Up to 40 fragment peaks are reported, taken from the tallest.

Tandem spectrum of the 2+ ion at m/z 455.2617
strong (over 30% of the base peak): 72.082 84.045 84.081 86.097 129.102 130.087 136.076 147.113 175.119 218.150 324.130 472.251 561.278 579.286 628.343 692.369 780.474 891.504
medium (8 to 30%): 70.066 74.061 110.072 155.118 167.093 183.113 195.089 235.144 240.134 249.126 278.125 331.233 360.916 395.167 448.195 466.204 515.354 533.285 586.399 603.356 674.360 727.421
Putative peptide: EH(cam)AALLAK, moderate, 70%
Neutral mass: 908.509 Da
Matched peaks: [(147.113, "y1+"), (129.102, "y1-H2O+"), (86.097, "immonium L/I"), (84.081, "immonium K-NH3"), (579.286, "b5+"), (130.087, "y1-NH3+"), (324.130, "b2+"), (218.150, "y2+"), (692.369, "b6+"), (84.045, "immonium E-H2O"), (780.474, "y7+"), (561.278, "b5-H2O+"), (466.204, "b4+"), (110.072, "immonium H"), (395.167, "b3+"), (674.360, "b6-H2O+"), (448.195, "b4-H2O+"), (331.233, "y3+"), (515.354, "y5+")]

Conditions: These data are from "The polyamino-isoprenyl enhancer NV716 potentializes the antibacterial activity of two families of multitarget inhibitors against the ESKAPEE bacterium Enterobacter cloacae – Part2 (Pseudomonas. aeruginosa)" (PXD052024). This one is from Pseudomonas aeruginosa BWHPSA046. Conditions of this sample: strain: PAO1; material: total cell lysate; extract: streptavidin enrichment of desthiobiotin-clicked proteins. The enzyme used for digestion was trypsin. Spectrometer: Q Exactive Plus. The software merged each recognised isotope cluster into one peak at charge 1.